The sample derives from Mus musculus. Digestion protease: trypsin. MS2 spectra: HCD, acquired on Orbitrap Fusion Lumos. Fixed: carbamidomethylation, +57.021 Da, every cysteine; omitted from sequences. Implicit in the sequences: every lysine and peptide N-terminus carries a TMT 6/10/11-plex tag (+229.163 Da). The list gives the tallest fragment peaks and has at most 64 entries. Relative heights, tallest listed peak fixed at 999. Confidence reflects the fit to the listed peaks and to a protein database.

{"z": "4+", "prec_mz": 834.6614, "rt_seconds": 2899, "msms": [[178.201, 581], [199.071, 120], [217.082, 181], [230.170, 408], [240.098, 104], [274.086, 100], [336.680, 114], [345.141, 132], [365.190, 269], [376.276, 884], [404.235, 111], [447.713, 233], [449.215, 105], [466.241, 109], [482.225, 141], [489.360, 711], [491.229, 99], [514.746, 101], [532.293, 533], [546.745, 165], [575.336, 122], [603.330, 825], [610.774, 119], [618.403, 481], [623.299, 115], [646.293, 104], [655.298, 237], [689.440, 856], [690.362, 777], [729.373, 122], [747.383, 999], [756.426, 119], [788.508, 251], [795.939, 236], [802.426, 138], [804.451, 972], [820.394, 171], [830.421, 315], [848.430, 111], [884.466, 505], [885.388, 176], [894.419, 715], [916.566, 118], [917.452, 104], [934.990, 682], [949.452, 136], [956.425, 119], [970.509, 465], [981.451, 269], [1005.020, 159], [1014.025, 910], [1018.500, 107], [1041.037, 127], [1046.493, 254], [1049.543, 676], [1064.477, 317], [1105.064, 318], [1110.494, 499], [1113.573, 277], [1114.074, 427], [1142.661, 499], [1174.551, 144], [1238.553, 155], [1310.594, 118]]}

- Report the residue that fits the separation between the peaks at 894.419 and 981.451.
  Taking the difference yields 87.032, in agreement with serine (S), residue mass 87.032.

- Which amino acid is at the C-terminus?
  Residue: lysine (K).

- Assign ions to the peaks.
  y1 = 376.276, y2 = 489.360, y3 = 618.403, y4 = 689.440, y5 = 788.508, y6 = 916.566, y8 = 1142.661, y12++ = 804.451, y13++ = 884.466, y14++ = 934.990, y15++ = 970.509, y16++ = 1014.025, y17++ = 1049.543, y18++ = 1113.573, b2 = 404.235, b3 = 532.293, b4 = 603.330, b5 = 690.362, b6 = 747.383, b7 = 894.419, b8 = 981.451, b9 = 1110.494, b10 = 1238.553, y12-NH3++ = 795.939, y16-H2O++ = 1005.020, y17-NH3++ = 1041.037, y18-NH3++ = 1105.064, b6-H2O = 729.373, b7-CH4SO = 830.421, b8-CH4SO = 917.452, b9-CH4SO = 1046.493, b10-CH4SO = 1174.551, a4 = 575.336, SE-H2O internal = 199.071, SE internal = 217.082, SEQ internal = 345.141, PPRD internal = 466.241, cleaved tag = 230.170, y18++ isotope = 1114.074

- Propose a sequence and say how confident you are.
  SSQASGM[Oxidation]SEQASATCPPRDPEQVAELK
Reliability: 0.99

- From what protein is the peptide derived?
  General vesicular transport factor p115 (Uso1, Q9Z1Z0), residues 765 to 791.